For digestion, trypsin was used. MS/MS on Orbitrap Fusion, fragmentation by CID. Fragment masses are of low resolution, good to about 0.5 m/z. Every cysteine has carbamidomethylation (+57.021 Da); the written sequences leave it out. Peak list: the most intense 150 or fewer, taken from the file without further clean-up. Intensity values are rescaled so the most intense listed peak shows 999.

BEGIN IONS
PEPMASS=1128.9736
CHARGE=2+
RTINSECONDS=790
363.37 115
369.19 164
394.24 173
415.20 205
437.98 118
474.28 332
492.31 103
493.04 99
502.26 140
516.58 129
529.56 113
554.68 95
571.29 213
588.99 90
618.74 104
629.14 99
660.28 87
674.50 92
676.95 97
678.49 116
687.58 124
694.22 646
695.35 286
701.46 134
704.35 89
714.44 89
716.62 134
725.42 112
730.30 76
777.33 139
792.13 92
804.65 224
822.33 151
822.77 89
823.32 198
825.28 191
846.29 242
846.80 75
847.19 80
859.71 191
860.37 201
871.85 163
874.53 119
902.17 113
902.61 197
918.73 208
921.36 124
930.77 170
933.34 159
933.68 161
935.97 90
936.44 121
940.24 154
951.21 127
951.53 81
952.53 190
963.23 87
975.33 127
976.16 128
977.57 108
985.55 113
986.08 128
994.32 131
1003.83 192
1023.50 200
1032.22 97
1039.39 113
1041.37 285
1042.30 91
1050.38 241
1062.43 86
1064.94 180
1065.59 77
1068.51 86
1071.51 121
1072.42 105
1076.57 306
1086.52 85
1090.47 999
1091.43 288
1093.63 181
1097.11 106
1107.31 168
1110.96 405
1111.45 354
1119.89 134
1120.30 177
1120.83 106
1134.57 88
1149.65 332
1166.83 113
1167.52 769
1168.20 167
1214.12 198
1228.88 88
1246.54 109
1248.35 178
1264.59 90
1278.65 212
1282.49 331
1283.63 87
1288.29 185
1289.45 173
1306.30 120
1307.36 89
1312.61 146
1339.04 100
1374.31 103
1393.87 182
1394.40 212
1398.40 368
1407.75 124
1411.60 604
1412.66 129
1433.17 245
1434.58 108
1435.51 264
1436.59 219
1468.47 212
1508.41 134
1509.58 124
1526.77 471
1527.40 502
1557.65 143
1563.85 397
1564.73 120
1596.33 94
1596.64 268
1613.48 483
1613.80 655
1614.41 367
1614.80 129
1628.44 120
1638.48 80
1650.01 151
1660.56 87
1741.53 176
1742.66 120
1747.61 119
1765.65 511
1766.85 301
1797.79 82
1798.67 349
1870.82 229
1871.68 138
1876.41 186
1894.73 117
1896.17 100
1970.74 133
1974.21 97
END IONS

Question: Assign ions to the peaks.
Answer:
| m/z | ion |
|---|---|
| 363.37 | y3 +ESK |
| 492.31 | y4 +E |
| 694.22 | y6 +SD |
| 822.33 | y7 +K |
| 951.53 | y8 +E |
| 1167.52 | y10 +SE |
| 1282.49 | y11 +D |
| 1411.60 | y12 +E |
| 1526.77 | y13 +D |
| 1613.80 | y14 +S |
| 1870.82 | y16 +EK |
| 985.55 | y17²⁺ +V |
| 846.29 | b8 |
| 975.33 | b9 +E |
| 1090.47 | b10 +D |
| 1435.51 | b13 +SEE |
| 1563.85 | b14 +K |
| 1765.65 | b16 +SD |
| 1894.73 | b17 +E |
| 474.28 | y4-H2O |
| 369.19 | b4-H2O |
| 714.44 | b7-NH3 |
| 1062.43 | y9-H2O or a10 |
| 1119.89 | precursor-H2O²⁺ |
| 695.35 | y6+i |
| 1091.43 | b10+i |
| 1283.63 | y11+i |
| 1412.66 | y12+i |
| 1436.59 | b13+i |
| 1564.73 | b14+i |
| 1871.68 | y16+i |

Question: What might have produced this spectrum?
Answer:
1. SAEVEKSDEDSEEKSDEESK - 99%